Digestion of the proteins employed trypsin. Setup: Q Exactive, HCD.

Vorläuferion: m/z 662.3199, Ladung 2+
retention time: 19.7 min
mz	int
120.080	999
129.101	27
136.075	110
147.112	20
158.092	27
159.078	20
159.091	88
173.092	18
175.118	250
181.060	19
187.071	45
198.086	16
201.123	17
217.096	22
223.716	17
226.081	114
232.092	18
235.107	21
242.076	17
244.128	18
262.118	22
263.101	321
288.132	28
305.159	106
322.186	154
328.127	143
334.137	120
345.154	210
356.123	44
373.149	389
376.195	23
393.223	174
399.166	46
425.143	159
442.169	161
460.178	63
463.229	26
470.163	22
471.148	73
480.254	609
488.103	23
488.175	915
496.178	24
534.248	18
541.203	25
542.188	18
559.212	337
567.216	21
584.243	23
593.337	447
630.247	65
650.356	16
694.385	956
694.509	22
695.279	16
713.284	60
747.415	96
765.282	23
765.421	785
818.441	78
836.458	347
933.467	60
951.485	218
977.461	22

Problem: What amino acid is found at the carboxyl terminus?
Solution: Arginine, symbol R.

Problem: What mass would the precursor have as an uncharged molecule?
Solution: Neutral mass: 1322.625 Da; formula: (m/z − 1.00728) × 2.

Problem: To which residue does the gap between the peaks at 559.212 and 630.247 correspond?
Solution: The match is alanine (A): gap 71.035, residue mass 71.037.

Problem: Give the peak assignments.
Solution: immonium F at 120.08 | y1-NH3 at 158.09 | int. AT at 173.09 | y1 at 175.12 | int. DA at 187.07 | a2 at 198.09 | int. LS at 201.12 | b2 at 226.08 | int. FD-CO at 235.11 | int. AAT at 244.13 | int. NF at 262.12 | int. FD at 263.10 | y2-NH3 at 305.16 | y2 at 322.19 | int. FDA at 334.14 | a3 at 345.15 | b3-NH3 at 356.12 | b3 at 373.15 | y3-NH3 at 376.20 | y3 at 393.22 | a4 at 460.18 | y4-NH3 at 463.23 | b4-H2O at 470.16 | b4-NH3 at 471.15 | y4 at 480.25 | b4 at 488.18 | b5-H2O at 541.20 | b5-NH3 at 542.19 | b5 at 559.21 | y5 at 593.34 | b6 at 630.25 | y6 at 694.39 | b7-H2O at 713.28 | y7-H2O at 747.42 | y7 at 765.42 | y8-H2O at 818.44 | y8 at 836.46 | y9-H2O at 933.47 | y9 at 951.49

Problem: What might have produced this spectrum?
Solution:
- (pyro)-QNFDAATLSAFR, 99%

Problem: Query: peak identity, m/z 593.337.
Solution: Ion: y5. m/z: 593.337. Corresponds to the last 5 residues (LSAFR), charge 1+.

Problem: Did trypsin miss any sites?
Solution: There are none.

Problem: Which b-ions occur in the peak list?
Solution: b2, b3, b4, b5 and b6.